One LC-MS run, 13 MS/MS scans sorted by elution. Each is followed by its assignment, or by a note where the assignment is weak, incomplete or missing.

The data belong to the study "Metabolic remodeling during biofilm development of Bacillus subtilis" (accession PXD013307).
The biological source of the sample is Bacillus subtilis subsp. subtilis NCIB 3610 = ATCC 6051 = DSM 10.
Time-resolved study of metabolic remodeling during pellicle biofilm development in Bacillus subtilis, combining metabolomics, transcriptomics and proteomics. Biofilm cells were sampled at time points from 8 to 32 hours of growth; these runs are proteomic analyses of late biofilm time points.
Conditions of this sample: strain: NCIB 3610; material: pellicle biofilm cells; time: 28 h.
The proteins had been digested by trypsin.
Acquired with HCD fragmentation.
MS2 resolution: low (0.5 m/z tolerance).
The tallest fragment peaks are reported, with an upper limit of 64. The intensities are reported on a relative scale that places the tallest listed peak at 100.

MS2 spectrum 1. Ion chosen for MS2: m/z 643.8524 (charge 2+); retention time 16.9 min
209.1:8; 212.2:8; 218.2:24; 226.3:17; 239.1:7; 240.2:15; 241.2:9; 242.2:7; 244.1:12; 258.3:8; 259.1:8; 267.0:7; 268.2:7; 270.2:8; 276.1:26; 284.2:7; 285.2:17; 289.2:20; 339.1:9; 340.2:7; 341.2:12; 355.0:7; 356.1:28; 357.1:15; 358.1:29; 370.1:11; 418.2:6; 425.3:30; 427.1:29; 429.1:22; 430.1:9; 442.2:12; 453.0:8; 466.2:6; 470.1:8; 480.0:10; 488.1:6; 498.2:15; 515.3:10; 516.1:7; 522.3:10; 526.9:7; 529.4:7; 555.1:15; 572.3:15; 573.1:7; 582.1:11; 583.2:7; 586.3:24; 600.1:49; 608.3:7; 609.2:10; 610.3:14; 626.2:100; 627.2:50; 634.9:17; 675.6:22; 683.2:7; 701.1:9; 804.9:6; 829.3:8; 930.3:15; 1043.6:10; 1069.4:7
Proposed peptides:
1. DKLTKEPADAAK [0.99]
Peak annotations:
y2+	218.2
b2-H2O+	226.3
b2+	244.1
y3+	289.2
b3-H2O+	339.1
y10++	522.3
y6+	572.3
y6+ isotope	573.1
b5+	586.3
p-H2O++	634.9
y7-H2O+	683.2
y7+	701.1
y8+	829.3
y9+	930.3
y10+	1043.6
b10+	1069.4

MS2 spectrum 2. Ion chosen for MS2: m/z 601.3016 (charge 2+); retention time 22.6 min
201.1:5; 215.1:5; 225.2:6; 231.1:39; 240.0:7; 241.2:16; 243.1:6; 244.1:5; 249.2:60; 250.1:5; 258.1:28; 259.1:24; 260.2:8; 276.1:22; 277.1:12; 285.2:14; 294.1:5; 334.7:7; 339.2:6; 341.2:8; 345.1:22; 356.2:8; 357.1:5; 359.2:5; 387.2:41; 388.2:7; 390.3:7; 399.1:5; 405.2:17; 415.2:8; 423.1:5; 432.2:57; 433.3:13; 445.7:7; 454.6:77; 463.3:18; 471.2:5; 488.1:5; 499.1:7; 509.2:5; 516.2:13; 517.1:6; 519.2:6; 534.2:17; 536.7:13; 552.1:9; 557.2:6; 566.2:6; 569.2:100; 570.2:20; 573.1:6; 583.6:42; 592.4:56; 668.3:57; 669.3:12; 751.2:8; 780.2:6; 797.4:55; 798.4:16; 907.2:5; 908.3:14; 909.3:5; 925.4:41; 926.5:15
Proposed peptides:
1. EFQEVHSGIR [0.99]
Peak annotations:
a2+	249.2
y5-H2O++	276.1
y5++	285.2
y6++	334.7
y3+	345.1
b3-H2O+	387.2
b3+	405.2
y4-NH3+	415.2
y4+	432.2
y4+ isotope	433.3
y8++	463.3
b4-H2O+	516.2
b4+	534.2
y9++	536.7
y5-NH3+	552.1
y5+	569.2
y5+ isotope	570.2
p-H2O++	592.4
y6+	668.3
y6+ isotope	669.3
y7+	797.4
y7+ isotope	798.4
y8-NH3+	908.3
y8-NH3+ isotope	909.3
y8+	925.4
y8+ isotope	926.5

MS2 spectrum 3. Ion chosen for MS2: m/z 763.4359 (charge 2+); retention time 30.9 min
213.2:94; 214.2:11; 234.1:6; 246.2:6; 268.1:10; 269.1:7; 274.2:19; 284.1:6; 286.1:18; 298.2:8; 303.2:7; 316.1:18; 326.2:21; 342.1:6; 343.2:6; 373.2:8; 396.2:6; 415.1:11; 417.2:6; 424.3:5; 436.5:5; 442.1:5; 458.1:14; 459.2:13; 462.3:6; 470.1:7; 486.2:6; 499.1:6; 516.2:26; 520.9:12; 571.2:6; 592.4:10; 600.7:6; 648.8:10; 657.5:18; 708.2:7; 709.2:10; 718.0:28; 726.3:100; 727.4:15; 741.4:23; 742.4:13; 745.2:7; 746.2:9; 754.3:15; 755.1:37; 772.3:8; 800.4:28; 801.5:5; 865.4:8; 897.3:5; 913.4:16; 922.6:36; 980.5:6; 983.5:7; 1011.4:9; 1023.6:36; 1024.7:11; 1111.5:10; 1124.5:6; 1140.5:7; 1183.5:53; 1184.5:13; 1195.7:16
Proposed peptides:
1. IVLC(+57.02)TGRPIGGVQR [0.99]
Peak annotations:
b2+	213.2
y2-NH3+	286.1
a3+	298.2
y2+	303.2
b3+	326.2
y4+	459.2
y9++	470.1
b4+	486.2
y5+	516.2
y10++	520.9
y11++	600.7
y12++	657.5
y7+	726.3
y7+ isotope	727.4
p-H2O++	754.3
a7+	772.3
b7+	800.4
b7+ isotope	801.5
y8-NH3+	865.4
b8+	897.3
b11+	1124.5
y11-NH3+	1183.5
y11-NH3+ isotope	1184.5
a12+	1195.7

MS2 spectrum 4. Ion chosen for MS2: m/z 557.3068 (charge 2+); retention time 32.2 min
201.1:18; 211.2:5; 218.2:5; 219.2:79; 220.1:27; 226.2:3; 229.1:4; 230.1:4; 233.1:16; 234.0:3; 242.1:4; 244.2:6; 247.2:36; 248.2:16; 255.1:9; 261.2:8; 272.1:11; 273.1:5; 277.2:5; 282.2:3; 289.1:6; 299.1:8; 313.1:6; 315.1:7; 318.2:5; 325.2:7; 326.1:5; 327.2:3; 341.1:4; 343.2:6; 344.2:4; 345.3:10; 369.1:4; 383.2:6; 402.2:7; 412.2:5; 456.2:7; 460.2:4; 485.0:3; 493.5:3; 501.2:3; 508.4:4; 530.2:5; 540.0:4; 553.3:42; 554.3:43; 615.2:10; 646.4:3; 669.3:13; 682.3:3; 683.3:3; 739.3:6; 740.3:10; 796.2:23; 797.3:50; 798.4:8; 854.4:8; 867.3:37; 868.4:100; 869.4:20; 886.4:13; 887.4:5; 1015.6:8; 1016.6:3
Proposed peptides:
1. VFAGGEPLAPR [0.99]
Peak annotations:
a2+	219.2
b2-H2O+	229.1
b2+	247.2
y2-NH3+	255.1
y2+	272.1
b3+	318.2
y3-H2O+	325.2
y3+	343.2
y4+	456.2
y5+	553.3
y6+	682.3
y7+	739.3
y8+	796.2
y9+	867.3

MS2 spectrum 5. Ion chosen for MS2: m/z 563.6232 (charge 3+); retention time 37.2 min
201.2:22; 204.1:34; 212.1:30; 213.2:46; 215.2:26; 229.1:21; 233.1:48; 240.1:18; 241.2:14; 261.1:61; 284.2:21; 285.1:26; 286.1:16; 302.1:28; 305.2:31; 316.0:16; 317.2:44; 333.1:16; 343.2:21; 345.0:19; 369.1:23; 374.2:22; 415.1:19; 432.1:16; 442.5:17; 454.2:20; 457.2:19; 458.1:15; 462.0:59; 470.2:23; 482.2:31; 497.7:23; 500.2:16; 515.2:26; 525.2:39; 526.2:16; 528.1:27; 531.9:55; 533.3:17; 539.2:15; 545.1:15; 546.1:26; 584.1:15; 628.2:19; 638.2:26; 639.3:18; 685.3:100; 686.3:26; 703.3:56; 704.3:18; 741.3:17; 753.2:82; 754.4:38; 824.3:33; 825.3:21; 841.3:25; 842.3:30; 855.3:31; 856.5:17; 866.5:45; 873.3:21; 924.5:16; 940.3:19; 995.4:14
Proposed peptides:
1. VIEDAC(+57.02)QGIGLTDLGK [0.99]
Peak annotations:
y2+	204.1
b2+	213.2
y3+	317.2
y4+	432.1
b4+	457.2
y5-H2O+	515.2
b5+	528.1
y5+	533.3
y6-H2O+	628.2
y7+	703.3
y7+ isotope	704.3
b8+ or y9+	873.3

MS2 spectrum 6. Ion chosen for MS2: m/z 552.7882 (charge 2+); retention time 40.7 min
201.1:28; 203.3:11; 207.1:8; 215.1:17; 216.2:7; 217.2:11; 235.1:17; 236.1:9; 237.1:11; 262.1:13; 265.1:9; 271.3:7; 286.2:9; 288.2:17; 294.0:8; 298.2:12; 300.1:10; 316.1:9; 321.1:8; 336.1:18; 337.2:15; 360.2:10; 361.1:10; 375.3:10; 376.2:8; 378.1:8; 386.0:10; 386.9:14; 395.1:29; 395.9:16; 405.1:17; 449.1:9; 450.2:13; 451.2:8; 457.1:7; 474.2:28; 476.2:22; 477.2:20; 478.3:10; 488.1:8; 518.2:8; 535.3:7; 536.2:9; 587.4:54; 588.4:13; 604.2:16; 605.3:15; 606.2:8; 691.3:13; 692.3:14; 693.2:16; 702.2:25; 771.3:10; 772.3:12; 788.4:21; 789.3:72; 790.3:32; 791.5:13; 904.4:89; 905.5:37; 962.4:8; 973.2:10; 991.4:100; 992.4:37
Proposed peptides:
1. LSDSDIWLR [0.65]
2. LSDSDIWIR [0.30]
Peak annotations for the leading candidate:
b2+	201.1
y2-NH3+	271.3
y2+	288.2
b3-H2O+	298.2
b3+	316.1
y3-NH3+	457.1
y3+	474.2
b5+	518.2
y4+	587.4
y4+ isotope	588.4
y5+	702.2
y6-NH3+	772.3
y6+	789.3
y6+ isotope	790.3
y7+	904.4
y7+ isotope	905.5
y8+	991.4
y8+ isotope	992.4

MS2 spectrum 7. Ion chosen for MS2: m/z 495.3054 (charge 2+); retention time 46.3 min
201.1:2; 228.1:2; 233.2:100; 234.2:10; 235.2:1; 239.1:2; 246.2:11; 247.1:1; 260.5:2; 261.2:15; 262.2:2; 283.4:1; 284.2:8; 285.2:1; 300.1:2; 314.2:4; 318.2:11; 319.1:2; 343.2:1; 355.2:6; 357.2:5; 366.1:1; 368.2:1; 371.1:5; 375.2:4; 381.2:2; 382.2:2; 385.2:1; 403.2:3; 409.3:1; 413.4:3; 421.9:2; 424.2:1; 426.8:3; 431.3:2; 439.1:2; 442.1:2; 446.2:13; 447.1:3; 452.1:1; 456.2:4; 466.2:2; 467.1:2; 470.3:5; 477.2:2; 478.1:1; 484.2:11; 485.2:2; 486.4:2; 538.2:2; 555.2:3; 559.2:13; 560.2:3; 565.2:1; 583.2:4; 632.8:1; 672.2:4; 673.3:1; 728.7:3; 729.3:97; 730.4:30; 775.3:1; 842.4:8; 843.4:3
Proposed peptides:
1. FIGLIAEVK [0.99]
Peak annotations:
a2+	233.2
y2+	246.2
b2+	261.2
b3-H2O+	300.1
b3+	318.2
y3-H2O+	357.2
y3+	375.2
a4+	403.2
b4+	431.3
y4+	446.2
y4+ isotope	447.1
y5+	559.2
y5+ isotope	560.2
y7+	729.3
y7+ isotope	730.4
y8+	842.4
b8+	843.4

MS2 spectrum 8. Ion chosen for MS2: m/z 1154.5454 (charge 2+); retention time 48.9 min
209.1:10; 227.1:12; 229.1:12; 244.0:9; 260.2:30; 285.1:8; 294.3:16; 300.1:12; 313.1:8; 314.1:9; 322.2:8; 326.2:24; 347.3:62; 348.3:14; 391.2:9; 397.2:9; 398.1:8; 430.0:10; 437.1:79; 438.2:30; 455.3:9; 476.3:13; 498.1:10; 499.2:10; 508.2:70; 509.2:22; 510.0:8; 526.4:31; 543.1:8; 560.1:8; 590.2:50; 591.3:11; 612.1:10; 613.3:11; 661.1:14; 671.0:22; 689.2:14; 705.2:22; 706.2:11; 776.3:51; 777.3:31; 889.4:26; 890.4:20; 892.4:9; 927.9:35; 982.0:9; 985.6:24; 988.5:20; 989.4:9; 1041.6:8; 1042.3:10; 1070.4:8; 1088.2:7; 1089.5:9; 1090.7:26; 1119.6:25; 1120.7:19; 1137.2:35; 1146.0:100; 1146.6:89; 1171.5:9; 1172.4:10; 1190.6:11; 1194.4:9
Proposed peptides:
1. EPIDAYFDHTMVIADNESLK [0.99]
Peak annotations:
b2-H2O+	209.1
b2+	227.1
y2+	260.2
b3-H2O+	322.2
y3+	347.3
b4-H2O+	437.1
b4-H2O+ isotope	438.2
b4+	455.3
y4+	476.3
a5+	498.1
b5-H2O+	508.2
b5-H2O+ isotope	509.2
b5+	526.4
y5+	590.2
y5+ isotope	591.3
b6+	689.2
y7+	776.3
y7+ isotope	777.3
y8+	889.4
y16++	927.9
y9+	988.5
y9+ isotope	989.4
y18++	1041.6
b9-H2O+	1070.4
y10+	1119.6
y10+ isotope	1120.7
p-H2O++	1146.0
b10-H2O+	1171.5

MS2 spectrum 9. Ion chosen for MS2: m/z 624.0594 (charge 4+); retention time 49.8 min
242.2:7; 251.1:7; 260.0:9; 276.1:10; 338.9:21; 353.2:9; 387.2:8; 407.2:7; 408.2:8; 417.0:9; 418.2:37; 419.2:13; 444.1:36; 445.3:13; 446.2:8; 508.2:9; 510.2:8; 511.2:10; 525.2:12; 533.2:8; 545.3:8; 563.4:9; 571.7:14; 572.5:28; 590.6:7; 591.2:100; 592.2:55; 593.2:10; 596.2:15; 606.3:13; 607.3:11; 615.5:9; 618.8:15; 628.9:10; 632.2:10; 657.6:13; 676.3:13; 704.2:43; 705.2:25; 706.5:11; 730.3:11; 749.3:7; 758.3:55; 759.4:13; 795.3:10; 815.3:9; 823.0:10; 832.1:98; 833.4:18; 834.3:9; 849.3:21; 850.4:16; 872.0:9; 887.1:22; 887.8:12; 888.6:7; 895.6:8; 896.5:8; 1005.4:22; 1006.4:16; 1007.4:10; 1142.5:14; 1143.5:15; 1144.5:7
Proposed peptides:
1. TRADFIQFGAMIHGVGGTTDGWR [0.99]
Peak annotations:
y3+	418.2
y3+ isotope	419.2
b4+	444.1
b4+ isotope	445.3
y4+	533.2
y11++	571.7
b5+	591.2
b12++ or a6+	676.3
b6+	704.2
b6+ isotope	705.2
y15++	758.3
b7-NH3+	815.3
b15++	823.0
y8+	849.3
y17++	895.6
y10+	1005.4
y10+ isotope	1006.4
y11+	1142.5

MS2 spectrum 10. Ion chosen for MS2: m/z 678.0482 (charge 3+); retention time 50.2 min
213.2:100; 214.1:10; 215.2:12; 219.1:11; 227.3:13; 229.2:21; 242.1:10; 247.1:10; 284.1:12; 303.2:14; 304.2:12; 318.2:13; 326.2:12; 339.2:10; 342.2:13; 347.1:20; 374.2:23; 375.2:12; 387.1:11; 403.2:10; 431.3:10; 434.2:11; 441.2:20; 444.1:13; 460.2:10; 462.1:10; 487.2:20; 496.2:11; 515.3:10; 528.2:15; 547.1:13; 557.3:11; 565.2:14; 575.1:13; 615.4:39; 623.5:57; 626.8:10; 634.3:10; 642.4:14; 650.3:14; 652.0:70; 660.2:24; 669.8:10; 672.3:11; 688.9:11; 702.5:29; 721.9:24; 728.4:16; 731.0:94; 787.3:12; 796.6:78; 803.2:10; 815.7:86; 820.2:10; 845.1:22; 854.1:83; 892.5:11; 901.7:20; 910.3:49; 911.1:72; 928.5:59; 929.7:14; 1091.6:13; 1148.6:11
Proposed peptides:
1. VIIDMGTGPGYLSIQLAKR [0.99]
Peak annotations:
b2+	213.2
y2+	303.2
b3+	326.2
y3+	374.2
b4+	441.2
y4+	487.2
y10++	575.1
y5+	615.4
y11++	623.5
y12++	652.0
p-H2O+++	672.3
y13++	702.5
y6+	728.4
y14++	731.0
b8+	787.3
y15++	796.6
y7+	815.7
y16++	854.1
y17++	910.3
y8+	928.5
y9+	1091.6
y10+	1148.6

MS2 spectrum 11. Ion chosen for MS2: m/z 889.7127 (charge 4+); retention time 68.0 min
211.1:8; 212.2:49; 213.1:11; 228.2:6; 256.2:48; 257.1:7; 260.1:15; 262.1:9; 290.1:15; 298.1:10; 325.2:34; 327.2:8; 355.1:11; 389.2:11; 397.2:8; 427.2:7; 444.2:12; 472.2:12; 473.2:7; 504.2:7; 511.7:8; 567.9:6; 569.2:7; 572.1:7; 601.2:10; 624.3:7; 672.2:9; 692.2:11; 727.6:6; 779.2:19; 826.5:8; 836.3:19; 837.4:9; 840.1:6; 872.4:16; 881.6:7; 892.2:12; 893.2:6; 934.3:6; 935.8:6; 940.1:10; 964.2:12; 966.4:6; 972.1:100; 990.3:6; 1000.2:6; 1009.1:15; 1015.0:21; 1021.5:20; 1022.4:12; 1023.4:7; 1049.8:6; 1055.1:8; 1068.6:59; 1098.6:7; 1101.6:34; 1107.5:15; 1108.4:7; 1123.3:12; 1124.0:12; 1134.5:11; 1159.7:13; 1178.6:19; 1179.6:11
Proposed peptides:
1. AAIVC(+57.02)EPSLVSLAHELSFGDLVLLGKGEEMTGGR [0.90]
Peak annotations:
a3+	228.2
b3+	256.2
a4+	327.2
b4+	355.1
y5-NH3+	504.2
y11++	567.9
y12++	624.3
y7+	779.2
y8+	836.3
y8+ isotope	837.4
y19++	990.3
y10+	1021.5
y10+ isotope	1022.4
y21++	1123.3
y11+	1134.5

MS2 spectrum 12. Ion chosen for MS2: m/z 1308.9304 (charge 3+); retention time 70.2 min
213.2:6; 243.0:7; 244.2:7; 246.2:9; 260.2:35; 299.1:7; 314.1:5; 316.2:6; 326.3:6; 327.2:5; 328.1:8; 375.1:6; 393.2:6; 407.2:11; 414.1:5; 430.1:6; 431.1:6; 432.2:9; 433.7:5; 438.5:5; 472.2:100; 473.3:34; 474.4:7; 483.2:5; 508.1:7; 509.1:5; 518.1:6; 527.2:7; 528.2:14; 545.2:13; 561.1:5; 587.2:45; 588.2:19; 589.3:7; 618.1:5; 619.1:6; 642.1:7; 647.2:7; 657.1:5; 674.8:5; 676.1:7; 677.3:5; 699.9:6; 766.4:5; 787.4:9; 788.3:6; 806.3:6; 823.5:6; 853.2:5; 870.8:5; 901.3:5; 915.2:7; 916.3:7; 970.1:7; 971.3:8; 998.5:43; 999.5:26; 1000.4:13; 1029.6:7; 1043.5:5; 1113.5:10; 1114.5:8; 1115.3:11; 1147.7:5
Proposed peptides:
1. MNWEDFYGPNLGYALELYDQYTQDPNSIDPDLK [0.90]
Peak annotations:
b2+	246.2
y2+	260.2
b3-H2O+	414.1
b3+	432.2
y4+	472.2
y4+ isotope	473.3
b4+	561.1
y5+	587.2
y5+ isotope	588.2
y7+	787.4
b6-NH3+	806.3
y9+	998.5
y9+ isotope	999.5
b8+	1043.5
y10+	1113.5
y10+ isotope	1114.5

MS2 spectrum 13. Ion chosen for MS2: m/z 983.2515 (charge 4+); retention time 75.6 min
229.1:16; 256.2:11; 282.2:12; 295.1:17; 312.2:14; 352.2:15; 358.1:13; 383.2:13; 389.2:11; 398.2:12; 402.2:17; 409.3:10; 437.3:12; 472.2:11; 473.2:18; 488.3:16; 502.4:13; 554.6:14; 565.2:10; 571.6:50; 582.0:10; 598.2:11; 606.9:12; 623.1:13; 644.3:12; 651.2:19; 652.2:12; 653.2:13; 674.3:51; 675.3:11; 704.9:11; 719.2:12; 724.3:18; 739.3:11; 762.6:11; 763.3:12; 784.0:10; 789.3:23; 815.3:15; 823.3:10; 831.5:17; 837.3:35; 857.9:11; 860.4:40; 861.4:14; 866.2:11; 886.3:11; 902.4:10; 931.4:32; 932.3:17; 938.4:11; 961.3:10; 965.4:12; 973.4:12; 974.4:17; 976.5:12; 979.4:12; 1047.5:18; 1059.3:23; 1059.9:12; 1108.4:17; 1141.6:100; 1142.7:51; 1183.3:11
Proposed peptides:
1. FFGIGESQLEADLEDIIDAQTNPTIAPLAADGEVTLR [0.90]
Peak annotations:
b2+	295.1
b3+	352.2
y3+	389.2
y4+	488.3
y11++	571.6
y12++	606.9
b6+	651.2
y6+	674.3
y6+ isotope	675.3
y7+	789.3
y8+	860.4
y8+ isotope	861.4
b8+	866.2
y9+	931.4
y9+ isotope	932.3
b9+	979.4
b10+	1108.4
y11+	1141.6
y11+ isotope	1142.7